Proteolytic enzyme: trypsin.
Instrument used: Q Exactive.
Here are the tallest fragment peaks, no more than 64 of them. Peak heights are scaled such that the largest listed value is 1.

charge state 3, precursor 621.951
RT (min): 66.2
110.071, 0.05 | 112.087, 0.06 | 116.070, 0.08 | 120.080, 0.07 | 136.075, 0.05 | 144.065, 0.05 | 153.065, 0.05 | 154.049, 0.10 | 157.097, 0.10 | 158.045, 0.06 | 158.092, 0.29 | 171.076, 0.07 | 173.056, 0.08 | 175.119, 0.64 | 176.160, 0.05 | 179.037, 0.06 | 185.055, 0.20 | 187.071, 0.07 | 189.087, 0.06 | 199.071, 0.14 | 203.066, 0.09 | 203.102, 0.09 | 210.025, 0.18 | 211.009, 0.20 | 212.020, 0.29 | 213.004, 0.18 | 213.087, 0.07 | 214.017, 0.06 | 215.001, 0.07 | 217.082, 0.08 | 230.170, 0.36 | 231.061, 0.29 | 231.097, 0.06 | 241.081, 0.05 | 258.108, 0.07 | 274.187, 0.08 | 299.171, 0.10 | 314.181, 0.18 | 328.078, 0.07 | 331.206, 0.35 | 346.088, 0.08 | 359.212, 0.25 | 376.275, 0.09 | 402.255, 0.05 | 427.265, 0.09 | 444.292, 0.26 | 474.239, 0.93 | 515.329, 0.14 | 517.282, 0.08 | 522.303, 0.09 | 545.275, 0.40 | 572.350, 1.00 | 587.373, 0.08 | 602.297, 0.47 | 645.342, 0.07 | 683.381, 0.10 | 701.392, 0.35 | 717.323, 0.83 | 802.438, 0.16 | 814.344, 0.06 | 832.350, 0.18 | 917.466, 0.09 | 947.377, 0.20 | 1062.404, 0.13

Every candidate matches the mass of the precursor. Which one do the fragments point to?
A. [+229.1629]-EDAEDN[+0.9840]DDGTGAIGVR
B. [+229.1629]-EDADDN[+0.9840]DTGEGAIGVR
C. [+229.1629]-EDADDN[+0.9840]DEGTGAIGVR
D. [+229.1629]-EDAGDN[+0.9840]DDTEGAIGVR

D, peptide [+229.1629]-EDAGDN[+0.9840]DDTEGAIGVR. Series b and y, matched ions: 9 for A, 10 for B, 9 for C and 17 for D.

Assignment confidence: 0.99
Peak labels:
mz,ion
175.119,y1
274.187,y2
331.206,y3
444.292,y4
515.329,y5
572.350,y6
701.392,y7
802.438,y8
917.466,y9
359.212,b1
474.239,b2
545.275,b3
602.297,b4
717.323,b5
832.350,b6
947.377,b7
1062.404,b8
158.092,y1-NH3
314.181,y3-NH3
427.265,y4-NH3
683.381,y7-H2O
814.344,b6-H2O
517.282,a3
157.097,int(GV)
173.056,int(GD)
187.071,int(DA)
189.087,int(DT-CO)
199.071,int(DT-H2O)
203.066,int(DN[+0.9840]-CO)
203.102,int(TE-CO)
213.087,int(TE-H2O)
217.082,int(DT)
231.061,int(DN[+0.9840])
231.097,int(TE)
258.108,int(EGA)
299.171,int(GAIG)
346.088,int(DN[+0.9840]D)
112.087,R-NH3 immonium
230.170,tag ion